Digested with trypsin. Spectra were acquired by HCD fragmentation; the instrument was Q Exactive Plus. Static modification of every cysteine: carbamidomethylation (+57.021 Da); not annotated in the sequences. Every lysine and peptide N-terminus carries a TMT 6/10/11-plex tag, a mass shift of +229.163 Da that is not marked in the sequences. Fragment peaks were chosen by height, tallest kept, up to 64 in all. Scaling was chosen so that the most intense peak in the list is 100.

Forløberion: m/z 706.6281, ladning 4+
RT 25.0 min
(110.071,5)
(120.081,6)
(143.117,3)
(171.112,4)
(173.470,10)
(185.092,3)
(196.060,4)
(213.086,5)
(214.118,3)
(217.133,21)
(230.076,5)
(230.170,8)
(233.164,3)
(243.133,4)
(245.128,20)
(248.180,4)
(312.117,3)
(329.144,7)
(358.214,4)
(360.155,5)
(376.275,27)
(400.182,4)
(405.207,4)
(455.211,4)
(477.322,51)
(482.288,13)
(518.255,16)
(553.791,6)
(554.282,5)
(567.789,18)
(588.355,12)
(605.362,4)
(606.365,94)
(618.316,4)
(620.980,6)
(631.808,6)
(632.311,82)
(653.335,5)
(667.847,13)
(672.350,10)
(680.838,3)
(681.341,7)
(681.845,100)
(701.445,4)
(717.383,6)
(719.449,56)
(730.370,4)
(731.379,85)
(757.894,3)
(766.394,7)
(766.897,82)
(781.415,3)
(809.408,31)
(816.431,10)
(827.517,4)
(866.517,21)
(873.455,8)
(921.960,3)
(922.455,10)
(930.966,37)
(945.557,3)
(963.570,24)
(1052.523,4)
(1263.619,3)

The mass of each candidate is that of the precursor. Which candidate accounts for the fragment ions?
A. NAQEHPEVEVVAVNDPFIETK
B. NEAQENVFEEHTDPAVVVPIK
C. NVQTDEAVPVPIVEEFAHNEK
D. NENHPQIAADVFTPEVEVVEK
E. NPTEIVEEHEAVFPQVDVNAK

Final answer: A, NAQEHPEVEVVAVNDPFIETK. Per candidate, the matched b and y ions number 20 for A, 2 for B, 1 for C, 1 for D and 1 for E.

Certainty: 0.99
Marked peaks:
* 376.275 = y1
* 477.322 = y2
* 606.365 = y3
* 719.449 = y4
* 866.517 = y5
* 963.570 = y6
* 482.288 = y6^2
* 672.350 = b4
* 809.408 = b5
* 405.207 = b5^2
* 518.255 = b7^2
* 567.789 = b8^2
* 1263.619 = b9
* 632.311 = b9^2
* 681.845 = b10^2
* 731.379 = b11^2
* 766.897 = b12^2
* 816.431 = b13^2
* 873.455 = b14^2
* 930.966 = b15^2
* 588.355 = y3-18
* 701.445 = y4-18
* 945.557 = y6-18
* 757.894 = b12-18^2
* 921.960 = b15-18^2
* 922.455 = b15-17^2
* 781.415 = a5
* 143.117 = VA-28 internal
* 171.112 = VA internal
* 185.092 = DP-28 internal
* 213.086 = DP internal
* 214.118 = VN internal
* 217.133 = PF-28 internal
* 230.076 = ND internal
* 243.133 = IE internal
* 245.128 = PF internal
* 329.144 = AQE internal
* 358.214 = PFI internal
* 360.155 = DPF internal
* 400.182 = AVND internal
* 455.211 = PEVE internal
* 554.282 = PEVEV internal
* 110.071 = Imm-H
* 120.081 = Imm-F
* 230.170 = intact tag